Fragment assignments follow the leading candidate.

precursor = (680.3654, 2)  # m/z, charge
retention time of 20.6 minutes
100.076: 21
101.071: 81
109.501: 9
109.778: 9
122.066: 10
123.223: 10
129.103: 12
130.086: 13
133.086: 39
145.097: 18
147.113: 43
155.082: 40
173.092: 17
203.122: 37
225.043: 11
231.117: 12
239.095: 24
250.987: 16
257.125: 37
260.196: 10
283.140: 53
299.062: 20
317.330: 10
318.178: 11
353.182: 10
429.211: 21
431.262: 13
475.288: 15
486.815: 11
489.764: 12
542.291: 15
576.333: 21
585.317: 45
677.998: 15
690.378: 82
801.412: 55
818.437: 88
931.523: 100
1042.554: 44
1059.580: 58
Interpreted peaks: 931.523 -> y8+ | 818.437 -> y7+ | 690.378 -> y6+ | 101.071 -> imm Q | 1059.580 -> y9+ | 801.412 -> y7-NH3+ | 283.140 -> b3-H2O+ | 585.317 -> y10-H2O++ | 1042.554 -> y9-NH3+ | 147.113 -> y1+ | 155.082 -> b2-H2O+ | 257.125 -> internal QQ | 576.333 -> y5+ | 429.211 -> b4+ | 145.097 -> a2+ | 173.092 -> b2+ | 542.291 -> b5+ | 475.288 -> y4+ | 130.086 -> y1-NH3+ | 129.103 -> y1-H2O+ | 260.196 -> y2+
Top hit: ATQQLQNTSQLK, 99%
Modifications: none
Elemental formula: C56H98N18O21
Theoretical neutral mass: 1358.7154 Da
Intensity explained: 74%

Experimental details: In terms of species, the sample is from Cupriavidus necator H16. Recorded for this sample: strain: H16 (DSM 428); genome: GCA_000009285.2; material: whole cells; setting: chemostat steady state; medium: minimal medium, ammonium limitation (fructose carbon source); dilution rate: 0.25 per hour. The proteins underwent trypsin digestion. The fragmentation method was HCD, and the measurements were made on Q Exactive HF.